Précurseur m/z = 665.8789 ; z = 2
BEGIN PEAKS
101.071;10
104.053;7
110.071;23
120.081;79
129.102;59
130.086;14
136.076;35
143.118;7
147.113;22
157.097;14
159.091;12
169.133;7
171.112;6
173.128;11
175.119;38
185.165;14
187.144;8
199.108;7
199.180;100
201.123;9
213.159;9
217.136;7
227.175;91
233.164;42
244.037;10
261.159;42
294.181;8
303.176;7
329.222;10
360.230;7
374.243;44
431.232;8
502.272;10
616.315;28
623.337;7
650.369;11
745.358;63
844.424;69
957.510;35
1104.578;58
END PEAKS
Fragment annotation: 175.119: y1 +R, 303.176: y2 +Q, 431.232: y3 +Q, 502.272: y4 +A, 616.315: y5 +N, 745.358: y6 +E, 844.424: y7 +V, 957.510: y8 +L, 1104.578: y9 +F, 227.175: b2 +II, 374.243: b3 +F, 199.180: a2, 185.165: internal LV-CO, 213.159: internal LV, 233.164: internal IF-CO, 261.159: internal IF, 360.230: internal FLV, 101.071: immonium Q, 120.081: immonium F
Best match: IIFLVENAQQR
Certainty: near certain
Runners-up: n/a
Modifications: none
Share of listed intensity explained: 72%
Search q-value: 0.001
Precursor neutral mass: 1329.743 Da

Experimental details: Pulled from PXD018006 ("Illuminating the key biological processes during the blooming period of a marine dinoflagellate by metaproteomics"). The sample material stems from Prorocentrum donghaiense. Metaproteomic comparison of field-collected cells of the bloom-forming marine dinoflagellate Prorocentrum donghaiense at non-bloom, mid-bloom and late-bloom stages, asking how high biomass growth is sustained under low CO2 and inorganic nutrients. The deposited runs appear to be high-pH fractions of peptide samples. Experimental condition: material: cells (field phytoplankton); setting: coastal sea, dinoflagellate bloom area; extract: tryptic peptides, high-pH reversed-phase fraction. Digestion protease: trypsin. MS/MS on Q Exactive HF, fragmentation by HCD.